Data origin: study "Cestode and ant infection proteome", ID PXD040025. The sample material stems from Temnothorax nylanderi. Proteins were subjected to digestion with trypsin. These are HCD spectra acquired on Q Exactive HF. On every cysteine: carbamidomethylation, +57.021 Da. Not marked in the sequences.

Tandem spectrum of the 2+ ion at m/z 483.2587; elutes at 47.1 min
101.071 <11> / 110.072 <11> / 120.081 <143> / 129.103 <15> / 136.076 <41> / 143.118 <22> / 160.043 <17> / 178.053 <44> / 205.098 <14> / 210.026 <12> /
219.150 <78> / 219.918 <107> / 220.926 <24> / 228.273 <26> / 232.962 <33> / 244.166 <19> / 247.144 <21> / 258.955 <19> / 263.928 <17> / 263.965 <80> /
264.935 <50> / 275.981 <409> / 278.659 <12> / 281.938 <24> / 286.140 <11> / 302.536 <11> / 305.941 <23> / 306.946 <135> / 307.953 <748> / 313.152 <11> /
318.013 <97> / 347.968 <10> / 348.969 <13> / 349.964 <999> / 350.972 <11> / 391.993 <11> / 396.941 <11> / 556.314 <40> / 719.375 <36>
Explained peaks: 244.166 [y2 +PK], 556.314 [y5 +PSQ], 278.659 [y5++], 719.375 [y6 +Y], 247.144 [b2 +FV], 129.103 [y1-H2O], 219.150 [a2], 101.071 [Imm-Q], 120.081 [Imm-F], 136.076 [Imm-Y]
ID: FVYPSQPK [probable]
Formula: C47H68N10O12 | Mass error: +1.1 ppm | Bond coverage: 3 of 7 | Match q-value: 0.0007 | Precursor neutral mass: 964.503 Da | Residues whose order the peaks leave open: F1-V2, P4-Q6, P7-K8